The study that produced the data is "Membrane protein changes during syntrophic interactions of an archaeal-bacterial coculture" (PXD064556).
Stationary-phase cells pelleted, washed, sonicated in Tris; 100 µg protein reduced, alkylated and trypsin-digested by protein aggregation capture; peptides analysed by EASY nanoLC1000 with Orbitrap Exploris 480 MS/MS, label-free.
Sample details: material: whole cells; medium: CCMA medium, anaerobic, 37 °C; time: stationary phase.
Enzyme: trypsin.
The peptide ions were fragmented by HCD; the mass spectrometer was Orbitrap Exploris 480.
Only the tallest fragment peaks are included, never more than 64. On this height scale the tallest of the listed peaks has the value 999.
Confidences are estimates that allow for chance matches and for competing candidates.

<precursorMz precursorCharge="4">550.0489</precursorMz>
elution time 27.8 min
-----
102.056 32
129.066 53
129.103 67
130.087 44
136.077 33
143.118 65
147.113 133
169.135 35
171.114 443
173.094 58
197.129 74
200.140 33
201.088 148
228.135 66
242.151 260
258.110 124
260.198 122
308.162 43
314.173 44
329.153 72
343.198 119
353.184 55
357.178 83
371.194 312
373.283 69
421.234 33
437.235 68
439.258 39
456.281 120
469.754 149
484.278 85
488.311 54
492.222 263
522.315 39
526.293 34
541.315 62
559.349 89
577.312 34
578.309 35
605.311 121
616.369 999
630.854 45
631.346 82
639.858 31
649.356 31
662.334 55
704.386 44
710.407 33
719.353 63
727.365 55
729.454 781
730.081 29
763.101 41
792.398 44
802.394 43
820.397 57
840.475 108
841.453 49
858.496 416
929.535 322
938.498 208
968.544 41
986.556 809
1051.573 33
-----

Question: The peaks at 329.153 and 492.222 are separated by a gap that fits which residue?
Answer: The residue mass of tyrosine (Y) is 163.063, which matches the gap of 163.069.

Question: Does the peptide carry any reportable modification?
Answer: No reportable modification.

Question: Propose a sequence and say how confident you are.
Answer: RGDYLGGTVQVIPHVTDEIK - 0.99

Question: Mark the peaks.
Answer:
492.222  b4
938.498  y8
469.754  y8++
147.113  y1
260.198  y2
605.311  b5
631.346  y11-NH3++
329.153  b3
129.103  y1-H2O
228.135  internal-LGG
719.353  b7
820.397  b8
662.334  b6
841.453  y7
630.854  y11-H2O++
792.398  a8
704.386  y6
130.087  y1-NH3
802.394  b8-H2O
526.293  y9++
577.312  a5
1051.573  y9
136.077  immonium Y
102.056  immonium E
639.858  y11++
Apparently also in the isolation window: LGAELGADIIK, charge 2, m/z 550.33; its peaks: b2 171.114, b3 242.151, b4 371.194, y3 373.283, b5 484.278, y4 488.311, y5 559.349, y6 616.369, b8 727.365, y7 729.454, y8 858.496, y9 929.535, y10 986.556